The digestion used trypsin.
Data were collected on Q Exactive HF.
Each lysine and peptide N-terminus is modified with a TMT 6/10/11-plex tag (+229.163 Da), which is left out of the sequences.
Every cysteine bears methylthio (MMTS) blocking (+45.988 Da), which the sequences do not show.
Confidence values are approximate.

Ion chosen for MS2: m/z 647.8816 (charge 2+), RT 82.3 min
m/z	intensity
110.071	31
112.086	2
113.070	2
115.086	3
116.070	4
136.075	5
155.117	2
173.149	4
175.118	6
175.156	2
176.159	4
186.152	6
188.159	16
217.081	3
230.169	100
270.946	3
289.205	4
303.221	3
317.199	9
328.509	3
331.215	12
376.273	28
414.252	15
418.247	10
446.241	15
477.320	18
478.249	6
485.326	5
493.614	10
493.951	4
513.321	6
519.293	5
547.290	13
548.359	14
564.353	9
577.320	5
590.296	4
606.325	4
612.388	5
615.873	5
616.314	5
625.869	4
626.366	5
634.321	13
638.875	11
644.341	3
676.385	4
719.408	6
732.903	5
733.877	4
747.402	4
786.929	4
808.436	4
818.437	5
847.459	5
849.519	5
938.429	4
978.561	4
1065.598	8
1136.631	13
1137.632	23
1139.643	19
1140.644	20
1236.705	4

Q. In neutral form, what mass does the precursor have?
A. With 1.00728 as the proton mass, (m/z − 1.00728) × 2 = 1293.749 Da.

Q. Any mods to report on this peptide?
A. None to report.

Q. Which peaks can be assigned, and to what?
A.
y1 376.273
y2 477.320
y3 548.359
y6 849.519
y7 978.561
b1 317.199
b2 446.241
b3 547.290
b4 634.321
b5 747.402
b6 818.437
b4-H2O 616.314
a1 289.205
a2 418.247
a3 519.293
a4 606.325
a5 719.408
precursor-H2O^2+ 638.875
whole tag 230.169

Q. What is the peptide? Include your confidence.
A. SETSLATK
Reliability: firm

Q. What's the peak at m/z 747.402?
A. At m/z 747.402: b5, corresponding to the first 5 residues (SETSL), charge 1+.